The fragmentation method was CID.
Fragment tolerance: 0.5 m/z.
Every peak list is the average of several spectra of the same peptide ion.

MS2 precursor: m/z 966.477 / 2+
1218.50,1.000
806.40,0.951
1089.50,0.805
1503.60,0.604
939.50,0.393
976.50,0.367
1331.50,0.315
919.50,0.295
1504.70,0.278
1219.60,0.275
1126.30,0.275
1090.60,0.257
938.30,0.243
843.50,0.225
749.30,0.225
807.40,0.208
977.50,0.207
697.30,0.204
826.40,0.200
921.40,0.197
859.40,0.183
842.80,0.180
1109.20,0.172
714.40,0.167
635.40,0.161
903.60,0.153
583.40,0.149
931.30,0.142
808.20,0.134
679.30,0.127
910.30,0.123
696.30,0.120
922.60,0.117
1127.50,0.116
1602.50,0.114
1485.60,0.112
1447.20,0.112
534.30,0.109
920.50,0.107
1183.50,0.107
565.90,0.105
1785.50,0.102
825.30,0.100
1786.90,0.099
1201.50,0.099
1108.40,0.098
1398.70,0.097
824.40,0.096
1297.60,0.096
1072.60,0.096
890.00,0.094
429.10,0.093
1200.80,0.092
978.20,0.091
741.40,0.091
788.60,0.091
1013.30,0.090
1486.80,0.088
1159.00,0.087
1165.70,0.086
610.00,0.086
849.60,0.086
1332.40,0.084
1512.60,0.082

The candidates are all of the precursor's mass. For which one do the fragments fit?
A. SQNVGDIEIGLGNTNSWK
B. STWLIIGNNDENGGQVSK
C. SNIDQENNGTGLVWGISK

Answer: A
Matched b and y ions by option: 25 for A, 6 for B and 4 for C.

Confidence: 0.99
Interpreted peaks: b4 = 429.10 | y4 = 534.30 | y11++ = 610.00 | y5 = 635.40 | b7-H2O = 696.30 | b7-NH3 = 697.30 | b7 = 714.40 | y6 = 749.30 | y7 = 806.40 | y7 M+1 = 807.40 | b8-H2O = 825.30 | b8-NH3 = 826.40 | b8 = 843.50 | y8 = 919.50 | y8 M+1 = 920.50 | b9-H2O = 938.30 | b9-NH3 = 939.50 | y9 = 976.50 | y9 M+1 = 977.50 | b10 = 1013.30 | y10-NH3 = 1072.60 | y10 = 1089.50 | y10 M+1 = 1090.60 | b11-H2O = 1108.40 | b12-H2O = 1165.70 | b12 = 1183.50 | y11-NH3 = 1201.50 | y11 = 1218.50 | y11 M+1 = 1219.60 | b13 = 1297.60 | y12 = 1331.50 | y12 M+1 = 1332.40 | b14 = 1398.70 | y14 = 1503.60 | y14 M+1 = 1504.70 | b15 = 1512.60